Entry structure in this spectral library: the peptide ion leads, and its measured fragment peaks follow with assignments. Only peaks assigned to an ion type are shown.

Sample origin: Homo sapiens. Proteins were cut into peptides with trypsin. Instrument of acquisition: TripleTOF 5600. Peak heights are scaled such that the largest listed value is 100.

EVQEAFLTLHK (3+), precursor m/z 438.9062
84.044 22 imm(E-H2O)
86.097 55 imm(L/I)
120.082 33 imm(F)
129.101 27 y1-H2O
147.113 49 y1
211.110 40 b2-H2O
339.166 72 b3-H2O
357.180 22 b3
379.728 34 y6^2+
415.242 27 y7^2+
479.772 63 y8^2+
498.305 100 y4
534.796 34 y9-H2O^2+
535.293 89 y9-NH3^2+
539.244 22 b5-H2O
543.804 50 y9^2+
611.398 44 y5
758.467 66 y6
811.488 18 y7-H2O
829.480 38 y7
1069.565 11 y9-NH3
How sure: confident, 99%

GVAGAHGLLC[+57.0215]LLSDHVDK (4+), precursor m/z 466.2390
262.138 6 y2
407.205 7 y7^2+
498.266 17 y4
543.760 5 y9^2+
545.615 16 y15^3+
569.294 100 y16^3+
613.296 11 y5
682.319 5 y6-H2O
685.364 5 y12^2+
700.324 55 y6
780.392 43 y14-H2O^2+
795.396 9 y7-H2O
813.419 45 y7
926.504 16 y8
1086.511 5 y9
How sure: confident, 99%